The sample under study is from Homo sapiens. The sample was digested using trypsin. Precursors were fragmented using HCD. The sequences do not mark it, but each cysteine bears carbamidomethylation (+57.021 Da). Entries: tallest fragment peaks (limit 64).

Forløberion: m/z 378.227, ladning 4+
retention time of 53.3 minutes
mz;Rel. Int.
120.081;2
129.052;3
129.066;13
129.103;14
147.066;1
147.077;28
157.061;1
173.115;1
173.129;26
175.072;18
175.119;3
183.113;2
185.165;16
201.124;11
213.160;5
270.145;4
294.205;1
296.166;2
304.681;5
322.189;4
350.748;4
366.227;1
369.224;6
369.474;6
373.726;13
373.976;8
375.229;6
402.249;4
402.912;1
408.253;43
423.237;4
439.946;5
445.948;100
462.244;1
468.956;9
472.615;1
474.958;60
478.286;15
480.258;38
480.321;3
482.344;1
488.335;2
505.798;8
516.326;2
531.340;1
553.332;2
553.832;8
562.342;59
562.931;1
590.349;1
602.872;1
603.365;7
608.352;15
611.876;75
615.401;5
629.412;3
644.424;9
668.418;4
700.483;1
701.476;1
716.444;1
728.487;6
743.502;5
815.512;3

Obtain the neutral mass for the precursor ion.
First m/z − 1.00728, then × 4: 1508.879 Da.

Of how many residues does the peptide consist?
Length: 13 residues.

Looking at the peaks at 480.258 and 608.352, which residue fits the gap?
Gap: 128.094 | Match: lysine (K) | Residue mass: 128.095

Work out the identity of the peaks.
175.119 -> y1 +R, 322.189 -> y2 +F, 423.237 -> y3 +T, 480.258 -> y4 +G, 608.352 -> y5 +K, 304.681 -> y5^2, 505.798 -> y8^2 +RFV, 562.342 -> y9^2 +L, 375.229 -> y9^3, 611.876 -> y10^2 +V, 408.253 -> y10^3, 668.418 -> y11^2 +L, 445.948 -> y11^3, 474.958 -> y12^3 +S, 175.072 -> b2 +SS, 462.244 -> y4-H2O, 296.166 -> y5-NH3^2, 553.332 -> y9-H2O^2, 553.832 -> y9-NH3^2, 602.872 -> y10-H2O^2, 603.365 -> y10-NH3^2, 157.061 -> b2-H2O, 270.145 -> b3-H2O, 147.077 -> a2, 373.726 -> precursor-H2O^4, 373.976 -> precursor-NH3^4, 173.129 -> SL-CO internal, 183.113 -> SL-H2O internal, 185.165 -> LV-CO internal, 201.124 -> SL internal, 213.160 -> LV internal, 482.344 -> LVLR internal, 531.340 -> RFVK internal, 120.081 -> Imm-F

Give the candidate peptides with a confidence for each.
SSLVLRFVKGTFR (confidence 0.99)

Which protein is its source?
GTP-binding protein Di-Ras2 (DIRAS2, Q96HU8), residues 21 to 33 (shared; other genes: 1).

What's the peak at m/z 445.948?
The peak at m/z 445.948 comes from y11^3, that is, the last 11 residues (LVLRFVKGTFR), charge 3+.